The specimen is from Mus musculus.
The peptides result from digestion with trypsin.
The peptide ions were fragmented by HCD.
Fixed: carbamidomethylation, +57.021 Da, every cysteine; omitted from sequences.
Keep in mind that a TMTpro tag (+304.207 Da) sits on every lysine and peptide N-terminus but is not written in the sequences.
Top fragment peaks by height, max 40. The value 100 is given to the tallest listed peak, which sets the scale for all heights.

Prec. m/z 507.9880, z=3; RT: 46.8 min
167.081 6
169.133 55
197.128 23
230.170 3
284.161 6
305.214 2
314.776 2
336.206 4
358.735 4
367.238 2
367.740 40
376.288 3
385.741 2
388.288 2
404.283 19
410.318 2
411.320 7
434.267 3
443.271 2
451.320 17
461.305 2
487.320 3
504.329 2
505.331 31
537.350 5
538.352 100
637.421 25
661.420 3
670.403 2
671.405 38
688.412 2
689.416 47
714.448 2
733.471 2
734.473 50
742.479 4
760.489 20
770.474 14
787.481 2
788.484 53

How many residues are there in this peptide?
The peptide has 9 residues.

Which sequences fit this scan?
VTPSVPVSK
Est. probability: 0.99

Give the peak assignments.
int VP-CO at 169.133, int VP at 197.128, int PSV at 284.161, tag ion at 305.214, y_4-H2O^2 at 358.735, y_4^2 at 367.740, a_1 at 376.288, b_1 at 404.283, y_1 at 451.320, b_2-H2O at 487.320, b_2 at 505.331, y_2 at 538.352, y_3 at 637.421, a_4 at 661.420, b_4-H2O at 671.405, b_4 at 689.416, y_4 at 734.473, a_5 at 760.489, b_5-H2O at 770.474, b_5 at 788.484

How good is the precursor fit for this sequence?
That is an error of -0.1 ppm, since the calculated m/z is 507.9881.

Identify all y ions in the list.
y1, y2, y3 and y4.